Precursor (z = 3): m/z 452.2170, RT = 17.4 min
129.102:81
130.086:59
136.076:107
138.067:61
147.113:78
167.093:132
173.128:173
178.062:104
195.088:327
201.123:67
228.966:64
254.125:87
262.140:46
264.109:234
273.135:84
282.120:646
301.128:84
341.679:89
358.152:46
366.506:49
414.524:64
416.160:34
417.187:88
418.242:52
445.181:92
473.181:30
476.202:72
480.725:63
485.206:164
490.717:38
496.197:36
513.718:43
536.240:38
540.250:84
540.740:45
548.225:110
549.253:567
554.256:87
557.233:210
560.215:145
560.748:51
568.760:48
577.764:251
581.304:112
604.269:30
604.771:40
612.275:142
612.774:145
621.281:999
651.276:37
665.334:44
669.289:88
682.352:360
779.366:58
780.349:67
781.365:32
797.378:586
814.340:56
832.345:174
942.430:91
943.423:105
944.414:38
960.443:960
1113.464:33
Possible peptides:
- ISGHYDTYRDK - 99%
Chemical formula: C59H87N17O20; Precursor error: -1.6 ppm; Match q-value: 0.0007
Peak labels:
129.102:81 y1-H2O+
130.086:59 y1-NH3+
136.076:107 Y immonium
138.067:61 ?
147.113:78 y1+
167.093:132 internal GH-CO
173.128:173 a2+
178.062:104 ?
195.088:327 internal GH
201.123:67 b2+
228.966:64 ?
254.125:87 ?
262.140:46 y2+
264.109:234 internal SGH-H2O
273.135:84 internal HY-CO
282.120:646 internal SGH
301.128:84 internal HY
341.679:89 y5++
358.152:46 internal GHY
366.506:49 y8+++
414.524:64 y10+++
416.160:34 ?
417.187:88 ?
418.242:52 y3+
445.181:92 internal SGHY
473.181:30 internal GHYD
476.202:72 ?
480.725:63 y7++
485.206:164 ?
490.717:38 ?
496.197:36 ?
513.718:43 ?
536.240:38 ?
540.250:84 ?
540.740:45 y8-NH3++
548.225:110 ?
549.253:567 y8++
554.256:87 ?
557.233:210 ?
560.215:145 ?
560.748:51 ?
568.760:48 y9-H2O++
577.764:251 y9++
581.304:112 y4+
604.269:30 ?
604.771:40 b10++
612.275:142 y10-H2O++
612.774:145 y10-H2O++ 13C
621.281:999 y10++
651.276:37 ?
665.334:44 ?
669.289:88 ?
682.352:360 y5+
779.366:58 y6-H2O+
780.349:67 y6-NH3+
781.365:32 ?
797.378:586 y6+
814.340:56 ?
832.345:174 ?
942.430:91 y7-H2O+
943.423:105 y7-NH3+
944.414:38 ?
960.443:960 y7+
1113.464:33 ?

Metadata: Conditions of this sample: organism: Metallosphaera javensis and Candidatus Micrarchaeota ARM-1; material: whole cells; treatment: co-culture with symbiont ARM-1. Digestion of the proteins employed trypsin. Spectra were recorded on Orbitrap Exploris 480 using HCD fragmentation.